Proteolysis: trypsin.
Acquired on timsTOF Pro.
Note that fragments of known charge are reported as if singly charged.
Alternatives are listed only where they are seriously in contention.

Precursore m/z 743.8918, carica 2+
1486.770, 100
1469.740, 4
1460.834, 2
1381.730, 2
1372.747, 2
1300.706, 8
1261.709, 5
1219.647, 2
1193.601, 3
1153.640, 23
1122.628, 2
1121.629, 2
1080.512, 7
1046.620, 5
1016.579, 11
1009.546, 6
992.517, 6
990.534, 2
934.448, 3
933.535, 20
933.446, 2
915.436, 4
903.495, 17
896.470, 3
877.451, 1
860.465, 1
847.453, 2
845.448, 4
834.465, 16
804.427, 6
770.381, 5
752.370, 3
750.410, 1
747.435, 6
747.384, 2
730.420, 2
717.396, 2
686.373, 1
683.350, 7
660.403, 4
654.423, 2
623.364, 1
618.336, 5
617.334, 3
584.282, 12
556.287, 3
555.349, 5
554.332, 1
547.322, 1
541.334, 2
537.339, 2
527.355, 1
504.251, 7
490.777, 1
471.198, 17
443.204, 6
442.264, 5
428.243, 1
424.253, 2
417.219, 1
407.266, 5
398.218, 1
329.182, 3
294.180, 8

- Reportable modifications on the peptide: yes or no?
  No.

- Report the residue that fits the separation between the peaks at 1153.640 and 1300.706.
  The spacing comes out at 147.066. That corresponds to phenylalanine (F), residue mass 147.068.

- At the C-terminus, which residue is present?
  Residue: lysine (K).

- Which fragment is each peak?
  294.180 [y(2) +FK] | 407.266 [y(3) +L] | 554.332 [y(4) +F] | 717.396 [y(5) +Y] | 804.427 [y(6) +S] | 903.495 [y(7) +V] | 1016.579 [y(8) +I] | 1153.640 [y(9) +H] | 1300.706 [y(10) +F] | 686.373 [y(11)(2+) +A] | 471.198 [b(4)] | 584.282 [b(5) +I] | 683.350 [b(6) +V] | 770.381 [b(7) +S] | 933.446 [b(8) +Y] | 1080.512 [b(9) +F] | 1193.601 [b(10) +L] | 752.370 [b(7)-H2O] | 915.436 [b(8)-H2O] | 443.204 [a(4)] | 556.287 [a(5)] | 1486.770 [precursor] | 398.218 [internal-FHI] | 934.448 [b(8) 13C]

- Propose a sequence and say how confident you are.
  DAFHIVSYFLFK - high, 99%